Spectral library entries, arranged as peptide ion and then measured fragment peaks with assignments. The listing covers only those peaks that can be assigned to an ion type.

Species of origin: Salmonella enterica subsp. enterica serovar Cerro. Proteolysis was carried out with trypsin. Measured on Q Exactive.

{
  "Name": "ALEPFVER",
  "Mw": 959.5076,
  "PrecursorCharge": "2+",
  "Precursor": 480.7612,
  "data": {"70.066": [230, "imm. P"],"72.081": [226, "imm. V"],"84.045": [48, "imm. E-H2O"],"86.097": [1000, "imm. L/I"],"102.055": [119, "imm. E"],"112.087": [14, "imm. R-NH3"],"120.081": [229, "imm. F"],"157.133": [974, "a2+"],"158.092": [19, "y1-NH3+"],"175.119": [295, "y1+"],"185.128": [512, "b2+"],"217.133": [51, "internal PF-CO"],"245.129": [68, "internal PF"],"287.134": [23, "y2-NH3+"],"304.159": [111, "y2+"],"314.173": [18, "b3+"],"324.177": [134, "y5++"],"403.230": [112, "y3+"],"550.298": [119, "y4+"],"647.350": [428, "y5+"]}
}
Certainty: secure

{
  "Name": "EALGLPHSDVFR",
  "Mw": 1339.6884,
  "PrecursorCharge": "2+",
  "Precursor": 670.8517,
  "data": {"102.055": [128, "a1+"],"110.071": [211, "imm. H"],"120.081": [87, "imm. F"],"143.118": [89, "internal LG-CO"],"157.133": [54, "internal AL-CO"],"158.092": [43, "y1-NH3+"],"171.112": [112, "internal LG"],"173.092": [159, "a2+"],"175.119": [235, "y1+"],"183.076": [70, "b2-H2O+"],"185.128": [40, "internal AL"],"201.087": [284, "b2+"],"207.124": [44, "internal PH-CO"],"235.118": [129, "internal PH"],"242.150": [65, "internal ALG"],"268.165": [64, "internal GLP"],"296.160": [214, "b3-H2O+"],"314.170": [64, "b3+"],"322.185": [40, "y2+"],"353.182": [148, "b4-H2O+"],"371.192": [209, "b4+"],"380.689": [177, "y6++"],"420.211": [53, "y7-H2O++"],"421.256": [159, "y3+"],"429.216": [289, "y7++"],"437.178": [36, "internal PHSD"],"570.807": [38, "y10++"],"623.314": [151, "y5+"],"661.847": [43, "parent-H2O++"],"662.348": [50, "parent-H2O++ M+1"],"760.374": [86, "y6+"],"840.401": [60, "y7-NH3+"],"857.425": [1000, "y7+"],"970.508": [41, "y8+"],"1027.533": [178, "y9+"],"1140.604": [53, "y10+"]}
}
Certainty: secure

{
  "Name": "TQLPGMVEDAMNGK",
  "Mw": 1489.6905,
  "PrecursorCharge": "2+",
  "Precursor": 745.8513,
  "data": {"129.103": [137, "y1-H2O+"],"130.086": [56, "y1-NH3+"],"147.113": [106, "y1+"],"202.119": [52, "a2+"],"212.103": [62, "b2-H2O+"],"213.088": [31, "b2-NH3+"],"230.113": [1000, "b2+"],"286.121": [79, "internal PGM"],"301.151": [27, "y3-NH3+"],"318.178": [97, "y3+"],"343.198": [121, "b3+"],"520.254": [72, "y5+"],"574.756": [67, "y11++"],"575.255": [71, "y11++ M+1"],"629.259": [29, "internal PGMVED"],"764.318": [52, "y7+"],"971.447": [124, "b9+"],"1051.464": [87, "y10+"],"1131.491": [60, "y11-NH3+"],"1148.508": [250, "y11+"]}
}
Certainty: secure

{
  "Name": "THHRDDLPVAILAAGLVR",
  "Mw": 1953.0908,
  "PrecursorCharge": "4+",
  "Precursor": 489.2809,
  "data": {"157.133": [69, "internal AI-CO"],"158.092": [27, "y1-NH3+"],"169.133": [65, "internal PV-CO"],"175.119": [212, "y1+"],"185.129": [50, "internal AI"],"185.165": [15, "internal LV-CO"],"197.129": [52, "internal PV"],"199.181": [48, "internal IL-CO"],"200.103": [33, "internal AAG"],"211.144": [42, "internal LP"],"213.160": [15, "internal LV"],"227.175": [16, "internal IL"],"239.113": [160, "b2+"],"242.149": [55, "internal AGL"],"257.161": [91, "y2-NH3+"],"268.166": [92, "internal PVA"],"274.187": [66, "y2+"],"313.187": [42, "internal LAAG"],"341.220": [15, "internal AGLV"],"370.244": [15, "y3-NH3+"],"372.660": [29, "b6-H2O++"],"381.249": [14, "internal LPVA"],"381.667": [160, "b6++"],"387.272": [80, "y3+"],"427.266": [50, "y4-NH3+"],"429.205": [29, "b7-H2O++"],"438.209": [363, "b7++"],"444.293": [658, "y4+"],"477.731": [39, "b8-H2O++"],"486.736": [515, "b8++"],"515.330": [631, "y5+"],"527.266": [17, "b9-H2O++"],"536.270": [559, "b9++"],"562.781": [47, "b10-H2O++"],"571.788": [1000, "b10++"],"586.366": [759, "y6+"],"628.329": [192, "b11++"],"699.451": [218, "y7+"],"762.328": [122, "b6+"],"857.400": [26, "b7-H2O+"],"875.410": [323, "b7+"],"1071.536": [35, "b9+"],"1114.579": [29, "a10+"],"1142.568": [179, "b10+"]}
}
Certainty: secure

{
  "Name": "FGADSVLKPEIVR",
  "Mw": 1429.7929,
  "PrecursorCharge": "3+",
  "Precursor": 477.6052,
  "data": {"101.071": [25, "internal GA-CO"],"102.056": [11, "imm. E"],"120.081": [1000, "imm. F"],"129.066": [44, "internal GA"],"159.077": [23, "internal AD-CO"],"159.113": [28, "internal SV-CO"],"175.119": [90, "y1+"],"177.102": [74, "a2+"],"187.071": [36, "internal AD"],"187.108": [24, "internal SV"],"203.066": [20, "internal DS"],"205.097": [133, "b2+"],"242.186": [47, "internal LK"],"244.092": [47, "internal GAD"],"256.094": [17, "internal ADS-H2O"],"274.104": [30, "internal ADS"],"284.125": [43, "internal DSV-H2O"],"302.135": [23, "internal DSV"],"307.187": [29, "y5++"],"331.124": [39, "internal GADS"],"371.236": [19, "y6++"],"387.271": [38, "y3+"],"516.315": [21, "y4+"],"520.827": [27, "y9++"],"578.337": [19, "y10++"],"578.842": [28, "y10++ M+1"],"613.366": [330, "y5+"],"613.857": [28, "y11++"],"642.371": [72, "y12++"],"741.460": [111, "y6+"],"854.545": [148, "y7+"],"953.613": [21, "y8+"]}
}
Certainty: secure